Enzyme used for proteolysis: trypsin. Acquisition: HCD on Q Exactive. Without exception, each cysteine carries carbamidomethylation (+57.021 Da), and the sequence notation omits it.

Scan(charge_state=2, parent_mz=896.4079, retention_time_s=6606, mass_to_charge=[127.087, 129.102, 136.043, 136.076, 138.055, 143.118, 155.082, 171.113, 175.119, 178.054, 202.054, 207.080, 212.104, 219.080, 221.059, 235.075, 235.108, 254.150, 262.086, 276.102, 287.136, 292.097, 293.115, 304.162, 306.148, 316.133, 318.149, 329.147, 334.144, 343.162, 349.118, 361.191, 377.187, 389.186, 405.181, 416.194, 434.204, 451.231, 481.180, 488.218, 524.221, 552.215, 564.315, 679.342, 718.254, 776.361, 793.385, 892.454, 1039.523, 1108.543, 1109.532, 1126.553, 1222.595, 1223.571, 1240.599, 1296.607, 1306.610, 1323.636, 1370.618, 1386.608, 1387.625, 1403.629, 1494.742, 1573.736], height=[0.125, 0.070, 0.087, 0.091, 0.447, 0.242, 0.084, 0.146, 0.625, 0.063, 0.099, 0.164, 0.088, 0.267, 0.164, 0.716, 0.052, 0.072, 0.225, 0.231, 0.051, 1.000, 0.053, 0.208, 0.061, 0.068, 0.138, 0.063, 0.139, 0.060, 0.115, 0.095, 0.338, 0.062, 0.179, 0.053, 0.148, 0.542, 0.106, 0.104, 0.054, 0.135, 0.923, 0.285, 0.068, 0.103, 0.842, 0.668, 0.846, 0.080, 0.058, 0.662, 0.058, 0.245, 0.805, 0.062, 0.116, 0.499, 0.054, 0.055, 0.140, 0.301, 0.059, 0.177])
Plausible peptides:
#1 GM(+15.99)SIM(+15.99)NSFVNDLFER (prob. 99%)
Chemical formula: C76H118N20O26S2
Neutral mass: 1790.801 Da
Stretches of unproven order: G1-S3
Marked peaks: 175.119 y1, 207.080 M(+15.99)S-CO internal, 235.075 M(+15.99)S internal, 235.108 SF internal, 262.086 M(+15.99)N internal, 287.136 y2-NH3, 292.097 b3, 304.162 y2, 329.147 VND internal, 343.162 NDL internal, 349.118 M(+15.99)NS internal, 377.187 a4, 405.181 b4, 434.204 y3-NH3, 451.231 y3, 488.218 b5-CH4SO, 524.221 a5, 552.215 b5, 564.315 y4, 679.342 y5, 776.361 y6-NH3, 793.385 y6, 892.454 y7, 1039.523 y8, 1108.543 y9-H2O, 1109.532 y9-NH3, 1126.553 y9, 1222.595 y10-H2O, 1223.571 y10-NH3, 1240.599 y10, 1323.636 y11-CH4SO, 1370.618 y11-NH3, 1387.625 y11